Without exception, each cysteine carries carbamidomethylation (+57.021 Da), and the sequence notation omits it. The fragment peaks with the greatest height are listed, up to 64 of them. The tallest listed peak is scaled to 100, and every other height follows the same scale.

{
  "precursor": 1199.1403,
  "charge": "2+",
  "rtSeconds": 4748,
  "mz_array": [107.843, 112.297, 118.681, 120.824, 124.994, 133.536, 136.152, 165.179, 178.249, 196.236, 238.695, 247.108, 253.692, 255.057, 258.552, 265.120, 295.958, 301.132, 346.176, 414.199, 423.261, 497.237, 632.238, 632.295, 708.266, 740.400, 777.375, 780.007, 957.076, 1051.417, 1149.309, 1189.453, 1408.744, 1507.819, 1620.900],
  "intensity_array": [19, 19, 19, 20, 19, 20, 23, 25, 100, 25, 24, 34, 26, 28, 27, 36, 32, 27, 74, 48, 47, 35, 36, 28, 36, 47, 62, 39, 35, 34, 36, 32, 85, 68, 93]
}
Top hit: YTVENAVLVDAAAQVLSMVYLK
Confidence: 90%
Modifications: none | Molecular formula: C109H177N25O33S | Precursor mass error: -0.0 ppm | Bond coverage: 6 of 21 | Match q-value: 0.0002 | Measured neutral mass: 2396.266 Da | Residues the ladder does not order: Y1-T2, V3-V7, D10-L16, S17-V19, Y20-K22
Assignments: 1620.900 -> y15 | 1408.744 -> y13 | 346.176 -> b3-H2O | 1507.819 -> y14 | 777.375 -> b7 | 414.199 -> int. VENA | 423.261 -> y3 | 740.400 -> y6 | 265.120 -> b2 | 247.108 -> b2-H2O

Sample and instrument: Derived from Prevotella intermedia ATCC 25611 = DSM 20706. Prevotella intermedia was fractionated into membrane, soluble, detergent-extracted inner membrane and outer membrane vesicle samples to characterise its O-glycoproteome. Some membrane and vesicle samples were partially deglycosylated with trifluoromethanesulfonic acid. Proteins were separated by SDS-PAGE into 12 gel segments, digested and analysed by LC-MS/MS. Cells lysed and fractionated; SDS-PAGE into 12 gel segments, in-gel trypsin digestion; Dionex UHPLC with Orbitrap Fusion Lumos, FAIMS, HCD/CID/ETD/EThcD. Sample details: strain: ATCC 25611. Digestion: trypsin. Instrument for these spectra: Orbitrap Fusion Lumos.